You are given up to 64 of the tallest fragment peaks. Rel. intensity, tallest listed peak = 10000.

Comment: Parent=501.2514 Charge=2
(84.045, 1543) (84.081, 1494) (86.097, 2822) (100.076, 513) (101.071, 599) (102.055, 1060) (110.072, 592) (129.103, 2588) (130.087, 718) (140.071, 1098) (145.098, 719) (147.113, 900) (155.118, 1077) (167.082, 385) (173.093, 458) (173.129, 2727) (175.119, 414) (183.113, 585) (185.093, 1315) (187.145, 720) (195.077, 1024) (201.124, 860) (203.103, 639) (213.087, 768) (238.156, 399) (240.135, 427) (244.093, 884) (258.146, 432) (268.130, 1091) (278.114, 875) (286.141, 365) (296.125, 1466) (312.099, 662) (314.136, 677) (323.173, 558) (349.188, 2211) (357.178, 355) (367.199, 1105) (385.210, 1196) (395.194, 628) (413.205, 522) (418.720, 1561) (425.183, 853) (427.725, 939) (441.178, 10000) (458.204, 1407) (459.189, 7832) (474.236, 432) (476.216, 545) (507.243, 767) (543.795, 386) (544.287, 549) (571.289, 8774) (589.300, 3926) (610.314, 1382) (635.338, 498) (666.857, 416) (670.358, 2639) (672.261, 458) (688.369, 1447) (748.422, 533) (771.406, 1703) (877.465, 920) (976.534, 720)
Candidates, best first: not identified
Neutral mass: 1000.488 Da

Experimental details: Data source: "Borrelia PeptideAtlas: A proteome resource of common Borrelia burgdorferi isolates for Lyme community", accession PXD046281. Sampled organism(s): Borreliella burgdorferi. Sample conditions: run type: fraction series; strain: B31-5A4; extract: total proteome, high pH reversed-phase fractionation; fraction: fraction 9.